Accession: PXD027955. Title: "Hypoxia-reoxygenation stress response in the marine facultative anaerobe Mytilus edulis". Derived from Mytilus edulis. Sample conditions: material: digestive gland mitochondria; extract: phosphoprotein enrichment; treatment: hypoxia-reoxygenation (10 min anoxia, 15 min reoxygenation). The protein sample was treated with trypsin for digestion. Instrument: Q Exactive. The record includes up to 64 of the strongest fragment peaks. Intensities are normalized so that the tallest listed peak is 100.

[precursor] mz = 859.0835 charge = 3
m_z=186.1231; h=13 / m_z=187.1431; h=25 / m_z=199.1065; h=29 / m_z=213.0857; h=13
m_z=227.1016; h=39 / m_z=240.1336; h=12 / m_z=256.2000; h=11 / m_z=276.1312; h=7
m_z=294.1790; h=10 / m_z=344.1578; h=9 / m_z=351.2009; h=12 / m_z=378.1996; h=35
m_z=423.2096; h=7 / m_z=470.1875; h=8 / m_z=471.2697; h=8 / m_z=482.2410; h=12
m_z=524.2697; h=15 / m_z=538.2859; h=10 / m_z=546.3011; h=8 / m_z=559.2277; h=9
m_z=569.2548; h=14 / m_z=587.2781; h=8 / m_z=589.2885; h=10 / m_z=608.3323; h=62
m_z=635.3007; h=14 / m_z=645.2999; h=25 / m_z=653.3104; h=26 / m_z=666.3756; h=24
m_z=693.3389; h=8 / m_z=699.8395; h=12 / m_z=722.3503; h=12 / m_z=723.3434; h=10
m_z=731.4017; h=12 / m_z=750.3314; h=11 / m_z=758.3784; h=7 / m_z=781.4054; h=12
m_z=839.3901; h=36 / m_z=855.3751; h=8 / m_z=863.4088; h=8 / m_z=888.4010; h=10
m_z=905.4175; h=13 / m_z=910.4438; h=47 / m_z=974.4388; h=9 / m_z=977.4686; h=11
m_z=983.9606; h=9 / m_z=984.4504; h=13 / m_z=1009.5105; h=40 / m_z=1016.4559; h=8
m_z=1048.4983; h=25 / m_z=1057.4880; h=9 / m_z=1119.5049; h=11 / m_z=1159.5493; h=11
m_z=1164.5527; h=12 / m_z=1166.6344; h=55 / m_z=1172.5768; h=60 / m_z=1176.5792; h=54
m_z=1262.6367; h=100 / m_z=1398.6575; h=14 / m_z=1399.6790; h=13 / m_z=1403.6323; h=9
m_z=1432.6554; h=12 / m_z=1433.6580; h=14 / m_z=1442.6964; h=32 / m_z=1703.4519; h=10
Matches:
1. GKWVHPEIDNPEYVEDKDLYK with an M+1 precursor: 0.50
2. GKWVHPEIDN(deam)PEYVEDKDLYK: 0.35
A deamidated peptide is hard to tell from a heavier isotope of the unmodified one.
Source protein: Calreticulin (MEDL_18512, A0A8S3R7D4)
Organism: Mytilus edulis
Measured neutral mass: 2574.229 Da (M+1 peak)
Labelled peaks (best match): 186.1231 (b2), 423.2096 (internal WVH), 471.2697 (b4), 538.2859 (y4), 569.2548 (internal PEIDN), 608.3323 (b5), 666.3756 (y5), 699.8395 (y11^2), 781.4054 (y6), 910.4438 (y7), 983.9606 (y16^2), 1009.5105 (y8), 1159.5493 (b10-NH3), 1172.5768 (y9), 1176.5792 (b10), 1398.6575 (y11)